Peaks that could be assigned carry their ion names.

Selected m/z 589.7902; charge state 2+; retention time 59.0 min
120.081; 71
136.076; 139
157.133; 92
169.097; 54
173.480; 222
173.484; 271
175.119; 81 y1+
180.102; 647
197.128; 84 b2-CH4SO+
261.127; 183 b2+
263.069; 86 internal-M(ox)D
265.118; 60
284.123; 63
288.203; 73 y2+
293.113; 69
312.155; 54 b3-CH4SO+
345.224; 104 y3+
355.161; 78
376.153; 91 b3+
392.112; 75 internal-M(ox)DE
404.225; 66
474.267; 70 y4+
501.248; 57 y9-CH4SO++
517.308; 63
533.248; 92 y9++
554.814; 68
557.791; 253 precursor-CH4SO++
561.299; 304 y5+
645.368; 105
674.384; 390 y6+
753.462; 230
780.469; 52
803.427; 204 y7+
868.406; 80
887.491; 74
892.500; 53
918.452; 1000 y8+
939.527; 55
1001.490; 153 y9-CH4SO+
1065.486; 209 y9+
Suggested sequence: IM(ox)DELSEGLR
ID confidence: confident
Alternatives: nothing close
Mods: oxidation on M2
Elemental formula: C48H83N13O19S
Theoretical neutral mass: 1177.5649 Da
Bonds covered: 9 of 9
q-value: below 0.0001

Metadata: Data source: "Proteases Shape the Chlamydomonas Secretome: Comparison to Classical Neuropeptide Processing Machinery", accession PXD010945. Organism(s): Chlamydomonas reinhardtii. Sample details: material: soluble secretome of mating gametes; extract: SDS-PAGE gel slice, tryptic digest. Digestion was done with trypsin. Precursors were fragmented using HCD; instrument: Orbitrap Fusion.